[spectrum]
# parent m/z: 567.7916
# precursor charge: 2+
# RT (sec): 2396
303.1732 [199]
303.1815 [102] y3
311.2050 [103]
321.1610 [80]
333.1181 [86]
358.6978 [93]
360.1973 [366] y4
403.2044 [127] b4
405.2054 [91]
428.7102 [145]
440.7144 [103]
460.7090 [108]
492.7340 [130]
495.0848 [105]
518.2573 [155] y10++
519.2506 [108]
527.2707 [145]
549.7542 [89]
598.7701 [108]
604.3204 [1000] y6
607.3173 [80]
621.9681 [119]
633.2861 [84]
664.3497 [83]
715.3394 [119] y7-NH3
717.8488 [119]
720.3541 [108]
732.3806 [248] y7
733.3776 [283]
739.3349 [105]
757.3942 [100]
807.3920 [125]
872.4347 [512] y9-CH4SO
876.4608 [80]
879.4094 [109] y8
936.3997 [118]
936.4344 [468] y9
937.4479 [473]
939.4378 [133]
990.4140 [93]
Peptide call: VVGM[Oxidation]QPFGGAR
Est. probability: 0.99
Elemental formula: C49H79N15O14S | Theoretical neutral mass: 1133.5652 Da | Explained intensity: 46% | Cleavages seen: 7 of 10 | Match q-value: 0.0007 | Measured neutral mass: 1133.569 Da | Cleavage: one end was not made by the enzyme | Order not fixed by the main ion series: P6-F7, G9-R11

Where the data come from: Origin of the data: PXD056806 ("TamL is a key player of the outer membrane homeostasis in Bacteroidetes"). The sample comes from Flavobacterium johnsoniae. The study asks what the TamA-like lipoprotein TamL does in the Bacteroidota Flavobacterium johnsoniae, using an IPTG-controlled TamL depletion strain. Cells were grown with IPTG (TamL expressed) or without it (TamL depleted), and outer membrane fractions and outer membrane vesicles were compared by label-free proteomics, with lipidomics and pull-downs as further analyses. Sample details: medium: CYE medium. The enzyme used for digestion was trypsin. Acquisition instrument: timsTOF Pro.